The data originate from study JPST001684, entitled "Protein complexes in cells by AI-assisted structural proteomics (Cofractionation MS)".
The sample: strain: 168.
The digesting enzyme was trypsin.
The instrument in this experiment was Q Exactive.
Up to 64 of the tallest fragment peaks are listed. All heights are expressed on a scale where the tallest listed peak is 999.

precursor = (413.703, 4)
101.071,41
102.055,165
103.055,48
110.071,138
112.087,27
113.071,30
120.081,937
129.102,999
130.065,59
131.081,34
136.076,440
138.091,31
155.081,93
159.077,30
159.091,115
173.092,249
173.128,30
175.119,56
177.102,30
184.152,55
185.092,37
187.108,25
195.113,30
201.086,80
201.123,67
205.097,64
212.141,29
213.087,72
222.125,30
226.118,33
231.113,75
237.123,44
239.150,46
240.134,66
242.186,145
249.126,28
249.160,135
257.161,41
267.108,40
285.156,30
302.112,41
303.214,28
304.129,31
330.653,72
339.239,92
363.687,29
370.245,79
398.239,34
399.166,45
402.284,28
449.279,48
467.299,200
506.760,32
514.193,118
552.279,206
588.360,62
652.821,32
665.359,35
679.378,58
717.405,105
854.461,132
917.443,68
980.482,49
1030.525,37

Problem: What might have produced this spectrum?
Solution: AEFGTYEHEWVRK [99%]

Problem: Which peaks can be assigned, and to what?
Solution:
m/z 129.102: y1-H2O
m/z 120.081: F immonium
m/z 136.076: Y immonium
m/z 173.092: a2
m/z 102.055: E immonium
m/z 110.071: H immonium
m/z 854.461: y6
m/z 159.091: W immonium
m/z 717.405: y5
m/z 201.086: b2
m/z 588.360: y4
m/z 652.821: y10++
m/z 303.214: y2
m/z 402.284: y3
m/z 112.087: R-NH3 immonium

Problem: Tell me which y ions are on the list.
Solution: y2, y3, y4, y5, y6 and y10.